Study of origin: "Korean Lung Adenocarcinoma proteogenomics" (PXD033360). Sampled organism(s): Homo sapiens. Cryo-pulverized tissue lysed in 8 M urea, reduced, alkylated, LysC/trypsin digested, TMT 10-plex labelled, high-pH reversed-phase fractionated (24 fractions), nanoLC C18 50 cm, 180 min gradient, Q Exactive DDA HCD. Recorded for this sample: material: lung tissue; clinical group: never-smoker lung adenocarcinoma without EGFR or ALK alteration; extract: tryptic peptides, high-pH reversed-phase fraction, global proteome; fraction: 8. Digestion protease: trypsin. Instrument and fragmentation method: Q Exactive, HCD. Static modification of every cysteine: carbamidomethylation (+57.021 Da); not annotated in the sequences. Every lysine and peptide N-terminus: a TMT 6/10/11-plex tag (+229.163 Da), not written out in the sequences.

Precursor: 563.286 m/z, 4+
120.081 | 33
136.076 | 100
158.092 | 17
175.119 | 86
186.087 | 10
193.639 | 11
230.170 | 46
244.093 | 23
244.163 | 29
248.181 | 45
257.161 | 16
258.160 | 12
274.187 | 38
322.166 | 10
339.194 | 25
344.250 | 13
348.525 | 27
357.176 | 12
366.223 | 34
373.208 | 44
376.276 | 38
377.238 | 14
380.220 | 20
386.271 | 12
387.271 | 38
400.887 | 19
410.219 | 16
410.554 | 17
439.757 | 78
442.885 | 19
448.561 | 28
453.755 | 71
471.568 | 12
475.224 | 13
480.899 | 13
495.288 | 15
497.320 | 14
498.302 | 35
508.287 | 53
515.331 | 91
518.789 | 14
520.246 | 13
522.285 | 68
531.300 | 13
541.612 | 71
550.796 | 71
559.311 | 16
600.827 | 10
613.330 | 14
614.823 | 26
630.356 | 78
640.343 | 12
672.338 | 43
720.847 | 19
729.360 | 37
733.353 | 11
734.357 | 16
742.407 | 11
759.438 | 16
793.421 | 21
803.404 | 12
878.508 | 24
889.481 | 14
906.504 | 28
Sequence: REPFFHGQDNYDQLVR (99%)
Modified residues: only the fixed ones; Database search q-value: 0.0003; Order not shown by the fragments: P3-F4
Annotation: 136.076 immonium Y | 515.331 y4 | 175.119 y1 | 630.356 y5 | 453.755 b5++ | 550.796 b7++ | 522.285 b6++ | 230.170 cleaved tag | 672.338 b9++ | 274.187 y2 | 387.271 y3 | 729.360 b10++ | 498.302 y4-NH3 | 120.081 immonium F | 906.504 b5 | 448.561 b9+++ | 348.525 b6+++ | 614.823 b8++ | 878.508 a5 | 244.093 internal QD | 793.421 y6 | 380.220 b4++ | 720.847 b10-NH3++ | 410.554 b8+++ iso1 | 158.092 y1-NH3 | 410.219 b8+++ | 759.438 b4 | 257.161 y2-NH3 | 613.330 y5-NH3 | 497.320 y4-H2O | 889.481 b5-NH3 | 386.271 b1 | 258.160 b2++ | 357.176 internal DQL | 193.639 b1++ | 742.407 b4-NH3 | 186.087 internal GQ